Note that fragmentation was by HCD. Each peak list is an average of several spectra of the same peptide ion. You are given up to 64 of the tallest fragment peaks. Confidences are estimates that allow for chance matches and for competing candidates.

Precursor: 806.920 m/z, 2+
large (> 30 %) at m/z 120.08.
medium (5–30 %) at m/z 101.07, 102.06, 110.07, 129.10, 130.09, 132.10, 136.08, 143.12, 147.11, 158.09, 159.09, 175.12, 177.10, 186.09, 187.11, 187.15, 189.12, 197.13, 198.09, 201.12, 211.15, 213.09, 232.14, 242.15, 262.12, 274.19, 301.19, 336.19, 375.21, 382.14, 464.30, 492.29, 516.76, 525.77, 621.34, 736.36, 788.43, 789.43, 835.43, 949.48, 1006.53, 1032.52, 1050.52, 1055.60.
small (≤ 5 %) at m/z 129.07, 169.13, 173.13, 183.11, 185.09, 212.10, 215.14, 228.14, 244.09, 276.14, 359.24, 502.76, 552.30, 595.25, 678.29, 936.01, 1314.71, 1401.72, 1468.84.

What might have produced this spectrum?
AGLLHEDVNTVAGFGL
Posterior probability: 0.99
Alternative assignments: none

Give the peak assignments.
101.07 a2
102.06 E immonium
110.07 H immonium
120.08 F immonium
129.07 b2
132.10 y1
173.13 TV-28 internal
183.11 TV-18 internal
189.12 y2
201.12 TV internal
228.14 VAG internal
242.15 b3
262.12 GFG internal
276.14 AGF internal
336.19 y3
375.21 y4-18
382.14 HED internal
464.30 a5
492.29 b5
516.76 b10-18^2+
525.77 b10^2+
621.34 b6
736.36 b7
835.43 b8
949.48 b9
1032.52 b10-18
1050.52 b10

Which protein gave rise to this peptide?
Phosphogluconate dehydratase (edd, P0ADF6), residues 363 to 378.

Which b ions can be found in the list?
b2, b3, b5, b6, b7, b8, b9 and b10.

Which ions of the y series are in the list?
y1, y2 and y3.